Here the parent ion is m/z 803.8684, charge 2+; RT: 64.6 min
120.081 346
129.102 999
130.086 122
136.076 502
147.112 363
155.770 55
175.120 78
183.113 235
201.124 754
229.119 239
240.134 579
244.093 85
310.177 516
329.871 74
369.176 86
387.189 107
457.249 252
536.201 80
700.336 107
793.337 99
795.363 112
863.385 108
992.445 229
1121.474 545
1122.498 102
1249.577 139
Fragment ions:
- y1, 147.112
- y2, 310.177
- y3, 457.249
- y5, 700.336
- y6, 863.385
- y7, 992.445
- y8, 1121.474
- y9, 1249.577
- b2, 229.119
- y1-18, 129.102
- y1-17, 130.086
- a2, 201.124
- precursor-17(2+), 795.363
- internal-NE, 244.093
- internal-EKE-18, 369.176
- internal-EKE, 387.189
- internal-EEYN, 536.201
- imm(F), 120.081
- imm(Y), 136.076
First choice: EVEKEEYNEFYK (confidence 99%)
Mods: none
Formula: C73H103N15O26
Explained intensity: 82%
Bond coverage: 9 of 11
Precursor neutral mass: 1605.722 Da
Stretches of unproven order: E1-V2, N8-E9

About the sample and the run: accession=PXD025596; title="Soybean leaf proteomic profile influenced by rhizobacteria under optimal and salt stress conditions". The biological source of the sample is Glycine max. Sample details: material: leaf; setting: growth chamber, vermiculite; time: 28 days after planting. Proteins were subjected to digestion with trypsin. Data acquired on Q Exactive HF.